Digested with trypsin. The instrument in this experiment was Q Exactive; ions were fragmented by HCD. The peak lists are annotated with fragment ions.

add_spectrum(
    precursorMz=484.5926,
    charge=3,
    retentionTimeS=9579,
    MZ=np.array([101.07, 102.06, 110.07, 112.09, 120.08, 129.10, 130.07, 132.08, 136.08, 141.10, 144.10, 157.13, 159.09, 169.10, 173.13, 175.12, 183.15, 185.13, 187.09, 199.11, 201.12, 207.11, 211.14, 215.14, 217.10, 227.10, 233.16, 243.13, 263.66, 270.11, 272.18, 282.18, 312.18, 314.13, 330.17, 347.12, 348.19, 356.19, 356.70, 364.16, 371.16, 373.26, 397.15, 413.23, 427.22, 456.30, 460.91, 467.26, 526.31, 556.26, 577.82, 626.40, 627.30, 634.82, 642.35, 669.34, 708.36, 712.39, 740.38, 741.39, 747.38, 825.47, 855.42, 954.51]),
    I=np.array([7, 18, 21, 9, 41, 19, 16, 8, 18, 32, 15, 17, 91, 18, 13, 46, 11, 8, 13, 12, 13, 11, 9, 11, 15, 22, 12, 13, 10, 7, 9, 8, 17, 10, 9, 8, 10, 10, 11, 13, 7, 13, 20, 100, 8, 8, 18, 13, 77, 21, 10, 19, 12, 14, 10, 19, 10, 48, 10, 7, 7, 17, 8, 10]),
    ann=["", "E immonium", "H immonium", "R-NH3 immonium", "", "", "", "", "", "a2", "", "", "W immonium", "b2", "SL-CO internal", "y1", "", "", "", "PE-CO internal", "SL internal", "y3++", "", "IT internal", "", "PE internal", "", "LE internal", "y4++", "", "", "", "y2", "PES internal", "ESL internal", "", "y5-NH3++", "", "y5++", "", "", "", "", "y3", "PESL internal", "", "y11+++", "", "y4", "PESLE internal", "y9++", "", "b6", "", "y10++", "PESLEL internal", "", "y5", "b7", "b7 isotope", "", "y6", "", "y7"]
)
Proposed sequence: APESLELWITHR (99%)
Modified residues: none
Chemical formula: C66H102N18O19
Mass error: -0.6 ppm
Cleavages seen: 10 of 11
Observed mass: 1450.756 Da
Stretches of unproven order: S4-L5